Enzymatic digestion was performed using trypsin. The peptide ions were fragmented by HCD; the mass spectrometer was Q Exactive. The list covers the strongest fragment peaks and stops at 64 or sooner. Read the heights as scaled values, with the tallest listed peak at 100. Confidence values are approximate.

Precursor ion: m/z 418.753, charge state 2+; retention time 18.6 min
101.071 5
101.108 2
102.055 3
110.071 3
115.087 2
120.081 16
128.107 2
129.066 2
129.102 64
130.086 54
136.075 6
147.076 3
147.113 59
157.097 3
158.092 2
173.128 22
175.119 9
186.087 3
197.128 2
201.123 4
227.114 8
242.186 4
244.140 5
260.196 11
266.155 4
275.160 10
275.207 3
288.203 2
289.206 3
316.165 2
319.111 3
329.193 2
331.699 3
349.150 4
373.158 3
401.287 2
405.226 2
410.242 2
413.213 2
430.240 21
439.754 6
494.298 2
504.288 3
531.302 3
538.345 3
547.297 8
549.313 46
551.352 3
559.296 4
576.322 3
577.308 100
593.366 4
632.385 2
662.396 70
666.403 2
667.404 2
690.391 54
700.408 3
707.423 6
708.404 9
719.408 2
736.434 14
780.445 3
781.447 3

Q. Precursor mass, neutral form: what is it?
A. Taking the proton mass 1.00728 off the m/z and then multiplying by 2 gives 835.491 Da.

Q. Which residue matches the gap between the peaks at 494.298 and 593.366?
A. The step is 99.068; valine (V) has residue mass 99.068 and matches it.

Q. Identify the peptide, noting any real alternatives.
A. SRVSFLK
Confidence: high, 99%

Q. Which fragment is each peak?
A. [(577.308, "b(5)"), (662.396, "a(6)"), (129.102, "y(1)-H2O"), (147.113, "y(1)"), (130.086, "y(1)-NH3"), (690.391, "b(6)"), (549.313, "a(5)"), (430.240, "b(4)"), (120.081, "immonium F"), (260.196, "y(2)"), (227.114, "b(2)-NH3"), (244.140, "b(2)"), (593.366, "y(5)"), (242.186, "y(2)-H2O"), (559.296, "b(5)-H2O"), (413.213, "b(4)-NH3"), (410.242, "precursor-NH3 2+"), (101.108, "immonium K"), (494.298, "y(4)")]

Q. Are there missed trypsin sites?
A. 1 found, after R2.

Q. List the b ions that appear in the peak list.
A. b2, b4, b5 and b6.

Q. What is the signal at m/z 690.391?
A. The peak at m/z 690.391 is b(6): the first 6 residues (SRVSFL), charge 1+.

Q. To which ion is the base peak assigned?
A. That's b(5) at m/z 577.308, in other words the first 5 residues (SRVSF), charge 1+.